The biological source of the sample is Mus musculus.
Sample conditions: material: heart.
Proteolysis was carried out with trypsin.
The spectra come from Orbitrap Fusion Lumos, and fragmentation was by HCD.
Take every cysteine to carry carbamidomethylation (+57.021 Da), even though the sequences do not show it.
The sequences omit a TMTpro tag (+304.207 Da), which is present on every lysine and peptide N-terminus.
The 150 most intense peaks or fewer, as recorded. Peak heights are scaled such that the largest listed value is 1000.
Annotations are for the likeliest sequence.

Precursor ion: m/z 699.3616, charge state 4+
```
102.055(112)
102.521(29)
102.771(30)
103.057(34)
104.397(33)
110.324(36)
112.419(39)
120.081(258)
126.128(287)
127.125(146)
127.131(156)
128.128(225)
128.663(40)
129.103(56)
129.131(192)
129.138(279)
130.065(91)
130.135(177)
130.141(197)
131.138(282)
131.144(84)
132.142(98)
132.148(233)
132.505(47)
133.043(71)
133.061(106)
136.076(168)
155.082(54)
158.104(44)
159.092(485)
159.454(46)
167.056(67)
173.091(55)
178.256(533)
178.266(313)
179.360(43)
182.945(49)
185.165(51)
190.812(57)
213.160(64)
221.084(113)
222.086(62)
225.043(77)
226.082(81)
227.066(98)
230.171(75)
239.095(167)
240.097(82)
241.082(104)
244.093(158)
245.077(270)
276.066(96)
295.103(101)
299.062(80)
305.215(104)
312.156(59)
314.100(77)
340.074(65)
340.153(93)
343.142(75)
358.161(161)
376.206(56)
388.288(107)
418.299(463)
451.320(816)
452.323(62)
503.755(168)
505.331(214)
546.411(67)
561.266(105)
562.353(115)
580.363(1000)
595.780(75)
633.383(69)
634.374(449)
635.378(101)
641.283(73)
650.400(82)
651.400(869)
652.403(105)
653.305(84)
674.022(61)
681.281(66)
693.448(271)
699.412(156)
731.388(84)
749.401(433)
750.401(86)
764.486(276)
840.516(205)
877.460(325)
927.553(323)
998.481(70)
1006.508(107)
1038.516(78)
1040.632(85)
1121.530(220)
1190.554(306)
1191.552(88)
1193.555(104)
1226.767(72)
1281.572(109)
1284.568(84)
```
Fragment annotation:
ion	m/z
y1 +K	451.320
y2 +E	580.363
y3 +A	651.400
y4 +L	764.486
b1 +L	418.299
b2 +S	505.331
b3 +E	634.374
b4 +D	749.401
b5 +Q	877.460
b6 +E	1006.508
b7 +D	1121.530
b8 +C	1281.572
y2-H2O	562.353
b4-H2O	731.388
internal ED-H2O	227.066
internal DQ	244.093
internal ED	245.077
internal DC	276.066
immonium E	102.055
immonium C(cam)	133.043
immonium Y	136.076
immonium W	159.092
whole tag	305.215
reporter	126.128
reporter	127.125
reporter	127.131
reporter	128.128
reporter	129.131
reporter	129.138
reporter	130.135
reporter	130.141
reporter	131.138
reporter	131.144
reporter	132.142
reporter	132.148
y1 isotope	452.323
b3 isotope	635.378
y3 isotope	652.403
b4 isotope	750.401
Proposed sequence: LSEDQEDCILYSSWLAEK
Reliability: very high, 99%
Competing matches: none in contention
Formula: C111[13C]14H194N24[15N]4O41S
Theoretical neutral mass: 2793.4028 Da
Mass error: +5.2 ppm
Matched intensity: 60%
Bond coverage: 12 of 17
Protein: Murinoglobulin-1 (Mug1, P28665)